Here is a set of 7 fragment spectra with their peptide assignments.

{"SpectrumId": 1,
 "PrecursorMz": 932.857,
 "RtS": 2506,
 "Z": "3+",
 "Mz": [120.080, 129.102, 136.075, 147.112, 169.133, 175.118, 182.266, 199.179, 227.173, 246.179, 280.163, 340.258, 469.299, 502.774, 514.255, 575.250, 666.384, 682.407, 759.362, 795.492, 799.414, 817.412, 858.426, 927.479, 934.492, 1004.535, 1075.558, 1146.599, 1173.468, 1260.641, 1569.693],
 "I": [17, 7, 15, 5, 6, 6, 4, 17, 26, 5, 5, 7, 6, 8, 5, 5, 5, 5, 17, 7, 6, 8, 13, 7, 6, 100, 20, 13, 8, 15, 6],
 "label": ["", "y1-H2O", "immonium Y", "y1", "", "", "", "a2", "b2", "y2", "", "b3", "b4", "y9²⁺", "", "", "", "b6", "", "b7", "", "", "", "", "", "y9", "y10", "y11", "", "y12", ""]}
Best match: LLLEVNLGATAIGTGLNAAPGYQELAVK
Confidence in the match: 0.90
Close rivals: none
Molecular formula: C126H210N32O39 | Monoisotopic mass: 2795.5433 Da | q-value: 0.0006 | Species: Vibrio cholerae

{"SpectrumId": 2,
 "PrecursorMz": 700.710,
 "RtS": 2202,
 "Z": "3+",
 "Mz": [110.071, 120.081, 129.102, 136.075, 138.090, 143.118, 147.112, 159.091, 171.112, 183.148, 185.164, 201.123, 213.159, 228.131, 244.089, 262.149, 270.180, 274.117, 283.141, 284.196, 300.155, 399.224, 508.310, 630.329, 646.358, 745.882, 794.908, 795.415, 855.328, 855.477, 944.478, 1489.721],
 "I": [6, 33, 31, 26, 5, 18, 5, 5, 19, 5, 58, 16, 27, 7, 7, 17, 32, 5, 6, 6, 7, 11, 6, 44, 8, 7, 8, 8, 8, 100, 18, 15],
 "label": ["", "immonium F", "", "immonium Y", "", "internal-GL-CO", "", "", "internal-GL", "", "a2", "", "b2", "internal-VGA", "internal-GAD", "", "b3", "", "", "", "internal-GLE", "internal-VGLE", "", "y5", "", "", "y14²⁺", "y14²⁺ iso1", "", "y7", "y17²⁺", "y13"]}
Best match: IVGLEVGADDYLPKPFNPR
Confidence in the match: 0.90
Close rivals: none
Molecular formula: C97H150N24O28 | Monoisotopic mass: 2099.1051 Da | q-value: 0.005 | Species: Vibrio cholerae

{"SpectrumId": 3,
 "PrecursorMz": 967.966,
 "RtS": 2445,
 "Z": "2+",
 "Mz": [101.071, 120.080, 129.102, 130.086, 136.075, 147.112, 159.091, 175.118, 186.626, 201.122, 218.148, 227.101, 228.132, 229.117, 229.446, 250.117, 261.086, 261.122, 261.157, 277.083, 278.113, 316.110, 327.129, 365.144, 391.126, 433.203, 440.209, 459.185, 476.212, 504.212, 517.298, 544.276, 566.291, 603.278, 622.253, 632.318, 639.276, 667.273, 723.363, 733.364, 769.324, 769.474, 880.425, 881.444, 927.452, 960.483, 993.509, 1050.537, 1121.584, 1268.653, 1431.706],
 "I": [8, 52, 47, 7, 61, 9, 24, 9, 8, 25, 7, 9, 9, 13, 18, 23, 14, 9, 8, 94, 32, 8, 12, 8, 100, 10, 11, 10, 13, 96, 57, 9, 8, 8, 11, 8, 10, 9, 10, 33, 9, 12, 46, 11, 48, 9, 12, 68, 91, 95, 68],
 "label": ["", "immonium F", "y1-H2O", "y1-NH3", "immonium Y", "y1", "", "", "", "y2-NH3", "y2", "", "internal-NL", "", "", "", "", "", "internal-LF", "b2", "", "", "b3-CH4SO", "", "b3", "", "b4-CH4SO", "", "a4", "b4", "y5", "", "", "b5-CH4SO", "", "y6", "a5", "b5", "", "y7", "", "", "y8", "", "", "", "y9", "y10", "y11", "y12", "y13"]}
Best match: M(ox)ENLYFAGLFTDGELAK
Confidence in the match: 0.99
Close rivals: none
Molecular formula: C88H131N19O28S | Monoisotopic mass: 1933.9132 Da | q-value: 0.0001 | Species: Vibrio cholerae

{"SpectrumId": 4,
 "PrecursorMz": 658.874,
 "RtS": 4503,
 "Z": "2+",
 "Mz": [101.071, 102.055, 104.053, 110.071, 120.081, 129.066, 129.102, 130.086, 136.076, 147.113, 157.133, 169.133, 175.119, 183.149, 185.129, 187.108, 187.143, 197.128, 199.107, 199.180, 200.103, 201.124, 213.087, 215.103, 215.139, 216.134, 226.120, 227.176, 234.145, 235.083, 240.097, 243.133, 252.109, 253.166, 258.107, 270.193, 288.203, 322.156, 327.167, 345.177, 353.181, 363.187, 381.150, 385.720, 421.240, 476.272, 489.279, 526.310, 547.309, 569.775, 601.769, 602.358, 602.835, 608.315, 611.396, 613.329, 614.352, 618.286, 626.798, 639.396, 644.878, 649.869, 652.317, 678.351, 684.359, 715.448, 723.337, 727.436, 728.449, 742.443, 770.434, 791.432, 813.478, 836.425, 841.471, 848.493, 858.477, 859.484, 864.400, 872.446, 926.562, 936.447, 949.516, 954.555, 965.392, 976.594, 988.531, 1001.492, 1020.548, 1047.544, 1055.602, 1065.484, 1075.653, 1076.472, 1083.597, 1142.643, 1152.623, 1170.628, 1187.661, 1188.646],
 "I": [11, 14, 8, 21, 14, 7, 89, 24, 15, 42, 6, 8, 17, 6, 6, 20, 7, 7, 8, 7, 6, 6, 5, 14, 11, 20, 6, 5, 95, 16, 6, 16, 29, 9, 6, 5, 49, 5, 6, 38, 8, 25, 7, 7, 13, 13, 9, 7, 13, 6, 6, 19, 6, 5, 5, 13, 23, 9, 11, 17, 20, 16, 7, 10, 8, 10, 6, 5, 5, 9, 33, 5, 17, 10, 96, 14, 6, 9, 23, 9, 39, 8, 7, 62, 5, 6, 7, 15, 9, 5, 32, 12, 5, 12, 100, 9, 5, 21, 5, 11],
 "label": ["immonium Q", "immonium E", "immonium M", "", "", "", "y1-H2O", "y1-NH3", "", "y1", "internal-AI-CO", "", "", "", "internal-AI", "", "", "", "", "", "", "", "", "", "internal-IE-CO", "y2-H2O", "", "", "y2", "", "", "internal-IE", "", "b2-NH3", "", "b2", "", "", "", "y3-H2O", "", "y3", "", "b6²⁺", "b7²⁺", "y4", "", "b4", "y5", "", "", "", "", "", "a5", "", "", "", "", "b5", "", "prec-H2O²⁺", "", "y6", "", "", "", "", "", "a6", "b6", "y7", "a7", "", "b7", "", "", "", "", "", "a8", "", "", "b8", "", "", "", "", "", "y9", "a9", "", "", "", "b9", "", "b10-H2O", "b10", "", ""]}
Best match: LRQQLMAIESK
Confidence in the match: 0.99
Close rivals: none
Molecular formula: C56H101N17O17S | Monoisotopic mass: 1315.7282 Da | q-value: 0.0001 | Species: Vibrio cholerae

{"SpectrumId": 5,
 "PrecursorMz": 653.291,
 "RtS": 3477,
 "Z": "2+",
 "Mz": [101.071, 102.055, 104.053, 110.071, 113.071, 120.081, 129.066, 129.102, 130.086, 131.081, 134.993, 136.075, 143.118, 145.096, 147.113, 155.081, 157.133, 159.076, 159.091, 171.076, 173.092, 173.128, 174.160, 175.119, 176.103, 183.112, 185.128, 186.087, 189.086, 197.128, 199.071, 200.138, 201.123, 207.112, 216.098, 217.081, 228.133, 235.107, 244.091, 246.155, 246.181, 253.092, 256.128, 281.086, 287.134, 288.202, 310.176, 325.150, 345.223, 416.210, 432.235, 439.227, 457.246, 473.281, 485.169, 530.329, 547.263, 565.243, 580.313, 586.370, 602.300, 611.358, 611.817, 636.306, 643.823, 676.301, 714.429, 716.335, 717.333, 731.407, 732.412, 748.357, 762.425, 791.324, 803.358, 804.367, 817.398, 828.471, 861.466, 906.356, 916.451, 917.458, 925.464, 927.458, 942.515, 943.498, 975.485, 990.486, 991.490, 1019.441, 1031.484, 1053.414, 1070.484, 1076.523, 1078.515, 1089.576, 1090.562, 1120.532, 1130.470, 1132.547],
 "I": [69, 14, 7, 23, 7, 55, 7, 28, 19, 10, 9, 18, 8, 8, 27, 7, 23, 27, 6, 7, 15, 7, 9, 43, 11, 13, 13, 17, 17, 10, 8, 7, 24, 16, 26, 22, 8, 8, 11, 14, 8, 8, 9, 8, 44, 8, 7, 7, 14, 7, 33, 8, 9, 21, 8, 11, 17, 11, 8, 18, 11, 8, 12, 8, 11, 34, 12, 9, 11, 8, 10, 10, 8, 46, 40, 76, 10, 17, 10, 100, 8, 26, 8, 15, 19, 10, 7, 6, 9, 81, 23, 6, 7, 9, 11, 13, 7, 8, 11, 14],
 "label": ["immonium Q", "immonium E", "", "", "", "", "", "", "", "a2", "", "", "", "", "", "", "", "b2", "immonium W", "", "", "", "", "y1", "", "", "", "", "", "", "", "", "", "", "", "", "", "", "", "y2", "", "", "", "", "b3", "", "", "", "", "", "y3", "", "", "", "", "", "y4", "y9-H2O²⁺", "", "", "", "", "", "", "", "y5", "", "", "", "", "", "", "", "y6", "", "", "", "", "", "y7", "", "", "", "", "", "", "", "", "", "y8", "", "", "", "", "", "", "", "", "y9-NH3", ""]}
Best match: TGQLDDEDWAR
Confidence in the match: 0.99
Close rivals: none
Molecular formula: C54H80N16O22 | Monoisotopic mass: 1304.5633 Da | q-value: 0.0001 | Species: Vibrio cholerae

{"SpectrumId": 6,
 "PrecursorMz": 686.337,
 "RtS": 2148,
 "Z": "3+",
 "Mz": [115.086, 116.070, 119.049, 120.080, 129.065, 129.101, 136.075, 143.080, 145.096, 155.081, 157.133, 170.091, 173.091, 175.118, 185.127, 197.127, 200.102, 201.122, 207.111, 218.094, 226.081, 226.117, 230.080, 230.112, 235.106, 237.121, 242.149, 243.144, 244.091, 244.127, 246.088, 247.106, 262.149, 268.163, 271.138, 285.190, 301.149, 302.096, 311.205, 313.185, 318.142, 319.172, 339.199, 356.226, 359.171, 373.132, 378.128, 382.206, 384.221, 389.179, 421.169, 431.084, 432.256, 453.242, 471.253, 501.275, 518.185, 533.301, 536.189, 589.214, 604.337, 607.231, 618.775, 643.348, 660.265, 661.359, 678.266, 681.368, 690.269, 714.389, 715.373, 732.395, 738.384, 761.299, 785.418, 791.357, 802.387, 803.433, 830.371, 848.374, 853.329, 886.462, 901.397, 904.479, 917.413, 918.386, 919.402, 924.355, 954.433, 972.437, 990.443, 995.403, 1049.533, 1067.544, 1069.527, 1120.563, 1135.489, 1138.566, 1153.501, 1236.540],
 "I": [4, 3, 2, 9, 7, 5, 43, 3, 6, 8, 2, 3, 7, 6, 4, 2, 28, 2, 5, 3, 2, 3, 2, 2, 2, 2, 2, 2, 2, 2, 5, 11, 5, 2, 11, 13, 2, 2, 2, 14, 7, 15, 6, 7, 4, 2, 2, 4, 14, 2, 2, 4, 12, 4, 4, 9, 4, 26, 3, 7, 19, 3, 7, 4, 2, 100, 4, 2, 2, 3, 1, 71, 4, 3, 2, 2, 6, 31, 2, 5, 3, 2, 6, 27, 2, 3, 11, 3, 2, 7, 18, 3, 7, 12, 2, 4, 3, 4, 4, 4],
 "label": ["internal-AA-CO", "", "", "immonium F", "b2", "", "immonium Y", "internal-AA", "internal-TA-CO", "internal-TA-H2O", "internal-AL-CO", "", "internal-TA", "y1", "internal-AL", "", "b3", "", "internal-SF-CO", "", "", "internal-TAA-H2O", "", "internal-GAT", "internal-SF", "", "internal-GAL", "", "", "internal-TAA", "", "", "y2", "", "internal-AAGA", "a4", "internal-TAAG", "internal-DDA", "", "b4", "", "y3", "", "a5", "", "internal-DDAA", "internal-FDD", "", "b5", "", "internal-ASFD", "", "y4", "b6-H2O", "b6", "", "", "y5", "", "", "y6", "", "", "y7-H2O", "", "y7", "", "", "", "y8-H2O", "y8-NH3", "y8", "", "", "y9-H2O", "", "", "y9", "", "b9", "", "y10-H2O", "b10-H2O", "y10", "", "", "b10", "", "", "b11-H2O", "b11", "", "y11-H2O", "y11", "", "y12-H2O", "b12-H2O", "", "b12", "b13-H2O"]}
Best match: AGALASFDDAAYTAAGATIGSR
Confidence in the match: 0.99
Close rivals: none
Molecular formula: C88H137N25O32 | Monoisotopic mass: 2055.9861 Da | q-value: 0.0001 | Species: Vibrio cholerae

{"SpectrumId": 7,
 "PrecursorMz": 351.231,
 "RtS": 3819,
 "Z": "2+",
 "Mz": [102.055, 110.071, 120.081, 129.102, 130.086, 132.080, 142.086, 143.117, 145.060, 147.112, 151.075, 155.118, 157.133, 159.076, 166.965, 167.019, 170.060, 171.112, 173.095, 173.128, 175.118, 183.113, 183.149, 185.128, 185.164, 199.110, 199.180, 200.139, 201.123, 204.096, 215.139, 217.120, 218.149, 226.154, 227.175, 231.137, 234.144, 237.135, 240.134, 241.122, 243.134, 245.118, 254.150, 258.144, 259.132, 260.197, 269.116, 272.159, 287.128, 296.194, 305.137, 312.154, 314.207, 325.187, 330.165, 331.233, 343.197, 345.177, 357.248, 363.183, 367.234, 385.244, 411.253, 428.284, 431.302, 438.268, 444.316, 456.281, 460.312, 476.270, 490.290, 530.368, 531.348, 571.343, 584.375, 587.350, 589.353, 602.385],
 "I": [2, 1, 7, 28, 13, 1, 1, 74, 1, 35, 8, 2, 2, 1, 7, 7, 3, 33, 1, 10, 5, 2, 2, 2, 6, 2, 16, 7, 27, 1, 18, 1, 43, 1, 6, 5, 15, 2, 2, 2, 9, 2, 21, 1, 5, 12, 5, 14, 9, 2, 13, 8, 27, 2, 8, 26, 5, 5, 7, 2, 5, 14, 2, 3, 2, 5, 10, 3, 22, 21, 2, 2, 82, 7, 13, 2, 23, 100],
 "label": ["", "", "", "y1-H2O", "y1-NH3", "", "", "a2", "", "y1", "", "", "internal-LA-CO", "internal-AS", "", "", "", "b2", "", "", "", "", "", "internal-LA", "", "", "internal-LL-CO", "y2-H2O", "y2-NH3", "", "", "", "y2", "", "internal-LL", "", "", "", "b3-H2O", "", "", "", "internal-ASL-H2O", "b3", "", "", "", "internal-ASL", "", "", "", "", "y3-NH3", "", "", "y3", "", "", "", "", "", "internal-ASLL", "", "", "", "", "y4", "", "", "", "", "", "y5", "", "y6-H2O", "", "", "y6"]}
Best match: VASLLAK
Confidence in the match: 0.99
Close rivals: none
Molecular formula: C32H60N8O9 | Monoisotopic mass: 700.4483 Da | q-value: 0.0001 | Species: Vibrio cholerae

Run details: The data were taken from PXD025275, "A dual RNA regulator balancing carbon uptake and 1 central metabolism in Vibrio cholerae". Species of origin: Vibrio cholerae O1 biovar El Tor str. N16961. Recorded for this sample: material: cell lysate immunoprecipitate; genotype: wild type with empty vector control; treatment: anti-FLAG pull-down; medium: LB; time: mid-log phase. Digestion was done with trypsin. The measurements used Q Exactive Plus as the mass spectrometer and HCD for fragmentation.